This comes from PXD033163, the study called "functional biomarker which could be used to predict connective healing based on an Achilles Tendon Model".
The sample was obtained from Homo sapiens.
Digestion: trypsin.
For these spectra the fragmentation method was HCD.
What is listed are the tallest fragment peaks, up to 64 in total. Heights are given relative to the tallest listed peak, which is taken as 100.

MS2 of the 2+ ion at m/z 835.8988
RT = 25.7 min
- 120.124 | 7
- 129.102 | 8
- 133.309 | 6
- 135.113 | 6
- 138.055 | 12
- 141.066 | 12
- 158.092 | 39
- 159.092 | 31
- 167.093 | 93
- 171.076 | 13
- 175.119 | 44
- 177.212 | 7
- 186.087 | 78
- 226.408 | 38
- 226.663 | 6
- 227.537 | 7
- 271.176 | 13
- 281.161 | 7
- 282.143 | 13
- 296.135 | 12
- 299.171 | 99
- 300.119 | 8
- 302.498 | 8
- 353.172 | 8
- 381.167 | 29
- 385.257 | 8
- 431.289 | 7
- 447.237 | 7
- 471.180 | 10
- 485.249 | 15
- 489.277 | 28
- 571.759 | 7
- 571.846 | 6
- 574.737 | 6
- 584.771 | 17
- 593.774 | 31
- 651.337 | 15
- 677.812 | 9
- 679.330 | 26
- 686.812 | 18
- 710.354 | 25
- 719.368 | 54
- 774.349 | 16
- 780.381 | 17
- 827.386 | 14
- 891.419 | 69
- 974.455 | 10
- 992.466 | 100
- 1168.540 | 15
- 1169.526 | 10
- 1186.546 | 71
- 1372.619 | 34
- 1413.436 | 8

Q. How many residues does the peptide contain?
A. Length: 14 residues.

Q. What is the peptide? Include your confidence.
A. NALWH[+57.0215]TGDTESQVR, 90%

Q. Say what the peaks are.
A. 992.466: y9; 299.171: b3; 186.087: b2; 1186.546: y10; 891.419: y8; 719.368: y6; 175.119: y1; 158.092: a2; 1372.619: y11; 593.774: y10++; 159.092: immonium W; 381.167: internal WH[+57.0215]; 489.277: y4; 679.330: b5; 686.812: y11++; 584.771: y10-H2O++; 780.381: b6; 651.337: a5; 1168.540: y10-H2O; 485.249: b4; 827.386: precursor-NH3++; 271.176: a3; 282.143: b3-NH3; 296.135: internal H[+57.0215]T; 974.455: y9-H2O; 1169.526: y10-NH3; 677.812: y11-H2O++; 353.172: internal WH[+57.0215]-CO; 281.161: b3-H2O